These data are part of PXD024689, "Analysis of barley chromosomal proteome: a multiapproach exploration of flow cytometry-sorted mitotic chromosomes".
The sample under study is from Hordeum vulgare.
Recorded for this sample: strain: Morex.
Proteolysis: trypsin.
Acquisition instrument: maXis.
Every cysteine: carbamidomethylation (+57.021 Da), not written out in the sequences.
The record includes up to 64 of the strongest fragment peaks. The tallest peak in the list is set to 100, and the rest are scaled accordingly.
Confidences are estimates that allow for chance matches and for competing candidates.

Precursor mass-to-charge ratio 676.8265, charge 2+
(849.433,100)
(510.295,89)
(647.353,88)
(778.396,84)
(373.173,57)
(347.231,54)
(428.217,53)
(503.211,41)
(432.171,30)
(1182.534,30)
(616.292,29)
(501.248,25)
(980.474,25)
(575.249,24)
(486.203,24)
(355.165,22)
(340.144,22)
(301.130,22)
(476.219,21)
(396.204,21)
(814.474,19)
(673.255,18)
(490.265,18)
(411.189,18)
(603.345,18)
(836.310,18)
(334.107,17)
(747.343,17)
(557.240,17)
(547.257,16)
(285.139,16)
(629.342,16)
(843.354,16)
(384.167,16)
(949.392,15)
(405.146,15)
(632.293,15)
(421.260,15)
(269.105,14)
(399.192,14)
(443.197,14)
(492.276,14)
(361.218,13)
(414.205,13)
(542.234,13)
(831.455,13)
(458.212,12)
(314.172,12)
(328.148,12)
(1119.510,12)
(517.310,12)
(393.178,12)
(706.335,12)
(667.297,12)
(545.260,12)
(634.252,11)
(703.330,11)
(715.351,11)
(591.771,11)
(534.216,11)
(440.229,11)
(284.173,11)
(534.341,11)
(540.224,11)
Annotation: internal-HY (301.130) | internal-SDM (334.107) | internal-AMH (340.144) | y(3) (347.231) | b(4)-H2O (355.165) | b(4) (373.173) | internal-SDMA (405.146) | internal-MHY (432.171) | b(5)-H2O (486.203) | internal-HYLS (501.248) | internal-AMHY (503.211) | y(4) (510.295) | internal-MHYL (545.260) | a(6) (547.257) | b(6)-H2O (557.240) | b(6) (575.249) | y(10)++ (591.771) | y(5)-H2O (629.342) | y(5) (647.353) | y(6) (778.396) | b(8) (843.354) | y(7) (849.433) | y(8) (980.474) | b(10) (1119.510) | y(10) (1182.534)
Top candidate: GLSDMAMHYLSK, 0.99
Theoretical neutral mass: 1351.6264 Da
Mass error: +8.9 ppm
Backbone bonds with an ion: 8 of 11
Neutral mass: 1351.638 Da
Stretches of unproven order: G1-L2, S3-D4, S11-K12